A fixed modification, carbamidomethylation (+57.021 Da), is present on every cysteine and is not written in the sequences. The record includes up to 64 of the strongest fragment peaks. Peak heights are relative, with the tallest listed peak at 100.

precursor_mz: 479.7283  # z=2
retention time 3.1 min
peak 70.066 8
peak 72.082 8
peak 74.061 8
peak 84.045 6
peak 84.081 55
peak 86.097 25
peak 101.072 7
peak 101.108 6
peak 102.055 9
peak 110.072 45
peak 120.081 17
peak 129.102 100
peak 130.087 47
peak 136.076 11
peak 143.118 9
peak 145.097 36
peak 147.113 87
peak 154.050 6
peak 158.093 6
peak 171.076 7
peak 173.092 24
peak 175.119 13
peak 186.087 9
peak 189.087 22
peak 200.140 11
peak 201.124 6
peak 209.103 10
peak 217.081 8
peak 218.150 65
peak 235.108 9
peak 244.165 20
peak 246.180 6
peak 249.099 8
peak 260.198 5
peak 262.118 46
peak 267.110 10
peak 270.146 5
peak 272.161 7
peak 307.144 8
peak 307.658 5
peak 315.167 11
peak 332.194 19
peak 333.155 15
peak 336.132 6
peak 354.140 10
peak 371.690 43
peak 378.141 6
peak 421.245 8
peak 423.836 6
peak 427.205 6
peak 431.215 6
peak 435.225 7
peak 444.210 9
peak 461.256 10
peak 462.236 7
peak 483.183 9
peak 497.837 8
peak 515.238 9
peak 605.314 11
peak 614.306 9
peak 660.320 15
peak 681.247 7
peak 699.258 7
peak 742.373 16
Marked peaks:
147.113,y1+
260.198,y2+
605.314,y5+
742.373,y6+
371.690,y6++
217.081,b2+
354.140,b3+
483.183,b4+
699.258,b6+
129.102,y1-H2O+
130.087,y1-NH3+
427.205,y7-H2O++
336.132,b3-H2O+
681.247,b6-H2O+
189.087,a2+
84.045,imm E-H2O
84.081,imm K-NH3
86.097,imm L/I
101.108,imm K
102.055,imm E
110.072,imm H
Best match: SEHEESLK
Estimated confidence: 70%
Competing matches: SEHEESIK 30%

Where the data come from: The study covers Caenorhabditis elegans and Homo sapiens. Enzyme: trypsin. Fragmentation: HCD; instrument: Q Exactive HF.